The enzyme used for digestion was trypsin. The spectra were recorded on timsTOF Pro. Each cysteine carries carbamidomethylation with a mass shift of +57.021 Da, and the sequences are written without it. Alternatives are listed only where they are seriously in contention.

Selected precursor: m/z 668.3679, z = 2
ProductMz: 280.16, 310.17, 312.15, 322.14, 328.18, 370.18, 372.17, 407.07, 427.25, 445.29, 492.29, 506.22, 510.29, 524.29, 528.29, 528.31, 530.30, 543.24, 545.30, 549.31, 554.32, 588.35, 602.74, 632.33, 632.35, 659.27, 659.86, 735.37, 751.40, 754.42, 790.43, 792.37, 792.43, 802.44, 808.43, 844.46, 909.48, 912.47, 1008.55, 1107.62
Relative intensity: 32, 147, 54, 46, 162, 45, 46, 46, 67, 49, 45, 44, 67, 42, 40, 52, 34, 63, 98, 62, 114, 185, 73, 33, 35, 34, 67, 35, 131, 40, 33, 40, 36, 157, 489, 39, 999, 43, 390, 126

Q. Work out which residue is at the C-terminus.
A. R (arginine).

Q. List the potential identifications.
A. {"EVVVTGYQTIAR": "99%"}

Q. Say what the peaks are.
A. [(588.35, "y5"), (751.40, "y6"), (808.43, "y7"), (909.48, "y8"), (1008.55, "y9"), (1107.62, "y10"), (554.32, "y10^2+"), (328.18, "b3"), (427.25, "b4"), (528.31, "b5"), (790.43, "y7-18"), (545.30, "y10-18^2+"), (310.17, "b3-18"), (510.29, "b5-18"), (659.86, "p-17^2+"), (322.14, "internal TGY")]

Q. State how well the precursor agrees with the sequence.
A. The m/z should be 668.3670 in theory, so the error is +1.4 ppm.

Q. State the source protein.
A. SusC-like TonB-dependent receptor (Fjoh_3802, A5FDB2), residues 209 to 220.

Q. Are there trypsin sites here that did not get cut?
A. Count: 0.

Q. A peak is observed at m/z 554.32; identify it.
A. The annotation at m/z 554.32 is y10^2+, which stands for the last 10 residues (VVTGYQTIAR), charge 2+.